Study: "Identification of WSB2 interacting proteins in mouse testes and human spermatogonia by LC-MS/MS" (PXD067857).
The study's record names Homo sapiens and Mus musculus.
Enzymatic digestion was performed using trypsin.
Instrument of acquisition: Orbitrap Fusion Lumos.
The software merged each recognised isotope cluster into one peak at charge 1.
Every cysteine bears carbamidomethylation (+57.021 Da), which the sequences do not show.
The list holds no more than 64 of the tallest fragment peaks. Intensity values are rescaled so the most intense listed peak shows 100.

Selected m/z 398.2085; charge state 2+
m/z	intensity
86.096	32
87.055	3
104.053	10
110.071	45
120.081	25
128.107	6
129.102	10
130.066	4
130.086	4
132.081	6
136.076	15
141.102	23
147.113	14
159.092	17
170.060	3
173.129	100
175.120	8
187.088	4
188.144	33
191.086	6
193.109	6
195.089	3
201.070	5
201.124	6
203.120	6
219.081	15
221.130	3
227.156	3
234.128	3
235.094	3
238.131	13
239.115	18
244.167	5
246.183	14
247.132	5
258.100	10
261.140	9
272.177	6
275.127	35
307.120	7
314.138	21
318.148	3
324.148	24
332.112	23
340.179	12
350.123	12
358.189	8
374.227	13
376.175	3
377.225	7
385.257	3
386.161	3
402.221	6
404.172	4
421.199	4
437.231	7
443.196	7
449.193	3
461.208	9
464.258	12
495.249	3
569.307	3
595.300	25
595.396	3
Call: SIMSMVK [fairly confident]
Mods: none; Error: -0.7 ppm; Intensity explained: 36%; Bond coverage: 5 of 6; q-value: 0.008; Measured neutral mass: 794.402 Da; Residues the ladder does not order: S1-I2
Matched peaks:
immonium L/I: 86.096
immonium M: 104.053
y1-H2O: 129.102
y1-NH3: 130.086
y1: 147.113
a2: 173.129
b2: 201.124
y2: 246.183
internal-SMV: 318.148
internal-MSM-H2O: 332.112
internal-MSM: 350.123
y3: 377.225
internal-MSMV: 449.193
y4: 464.258
y5: 595.300